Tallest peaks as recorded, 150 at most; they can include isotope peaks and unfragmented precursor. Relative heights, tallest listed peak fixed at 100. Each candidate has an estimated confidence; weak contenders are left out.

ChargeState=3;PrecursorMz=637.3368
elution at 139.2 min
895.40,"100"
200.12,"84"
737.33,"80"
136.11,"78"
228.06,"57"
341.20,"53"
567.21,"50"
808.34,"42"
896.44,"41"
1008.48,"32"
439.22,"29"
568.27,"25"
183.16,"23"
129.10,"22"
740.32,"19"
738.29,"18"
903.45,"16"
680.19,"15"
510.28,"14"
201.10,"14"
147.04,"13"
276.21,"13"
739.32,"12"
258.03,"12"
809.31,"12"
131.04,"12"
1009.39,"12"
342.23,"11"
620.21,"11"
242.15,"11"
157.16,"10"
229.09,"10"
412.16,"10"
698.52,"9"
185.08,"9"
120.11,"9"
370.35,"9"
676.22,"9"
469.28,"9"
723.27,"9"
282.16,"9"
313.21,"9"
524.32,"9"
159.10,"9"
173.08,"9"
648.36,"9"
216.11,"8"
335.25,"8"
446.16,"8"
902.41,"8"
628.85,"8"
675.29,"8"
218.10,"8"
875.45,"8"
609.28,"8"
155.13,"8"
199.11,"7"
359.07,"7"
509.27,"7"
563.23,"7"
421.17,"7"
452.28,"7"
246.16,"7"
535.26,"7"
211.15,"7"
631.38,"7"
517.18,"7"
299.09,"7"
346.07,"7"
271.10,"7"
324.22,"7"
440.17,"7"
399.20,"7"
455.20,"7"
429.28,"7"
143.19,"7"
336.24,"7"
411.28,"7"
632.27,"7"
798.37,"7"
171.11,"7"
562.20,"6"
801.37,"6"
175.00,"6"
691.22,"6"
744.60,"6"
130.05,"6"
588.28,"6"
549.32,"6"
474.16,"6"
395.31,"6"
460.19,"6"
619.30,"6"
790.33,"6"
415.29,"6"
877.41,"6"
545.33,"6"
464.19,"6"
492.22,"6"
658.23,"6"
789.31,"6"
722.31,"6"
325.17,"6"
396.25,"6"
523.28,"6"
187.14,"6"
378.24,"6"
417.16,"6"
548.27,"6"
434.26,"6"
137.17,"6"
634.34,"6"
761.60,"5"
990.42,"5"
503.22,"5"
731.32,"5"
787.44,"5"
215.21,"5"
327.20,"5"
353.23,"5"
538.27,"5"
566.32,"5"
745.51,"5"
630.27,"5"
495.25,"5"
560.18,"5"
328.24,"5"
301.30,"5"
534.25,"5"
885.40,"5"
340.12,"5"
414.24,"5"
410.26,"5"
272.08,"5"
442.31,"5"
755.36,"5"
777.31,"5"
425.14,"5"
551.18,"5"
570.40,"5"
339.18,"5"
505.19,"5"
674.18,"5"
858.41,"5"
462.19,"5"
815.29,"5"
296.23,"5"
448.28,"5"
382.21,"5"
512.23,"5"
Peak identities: {"147.04": "y1 +K", "276.21": "y2 +E", "439.22": "y3 +Y", "510.28": "y4 +A", "567.21": "y5 +G", "680.19": "y6 +I", "737.33": "y7 +G", "808.34": "y8 +A", "895.40": "y9 +S", "1008.48": "y10 +I", "228.06": "b2 +NL", "341.20": "b3 +I", "412.16": "b4 +A", "469.28": "b5 +G", "902.41": "b9", "200.12": "a2", "313.21": "a3", "136.11": "imm(Y)", "440.17": "y3 M+1", "738.29": "y7 M+1", "809.31": "y8 M+1", "896.44": "y9 M+1", "1009.39": "y10 M+1"}
Rank 1: NLIAGVNGYISAGIGAYEK
Assignment confidence: confident
Alternative assignments: n/a
Modified residues: none; Theoretical neutral mass: 1908.9945 Da; Precursor mass error: -3.1 ppm; Share of listed intensity explained: 46%; Bonds covered: 14 of 18; Protein match: Uncharacterized protein (SPN3US_0054, G5DEE7)

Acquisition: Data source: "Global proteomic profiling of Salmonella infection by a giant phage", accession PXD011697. organism=Salmonella phage SPN3US. The sample: material: cells; medium: M9CA medium with glucose. The protein sample was treated with trypsin for digestion. Measurements were performed with Orbitrap Fusion Lumos as the instrument. Fragments were measured at unit resolution, so match them within 0.5 m/z.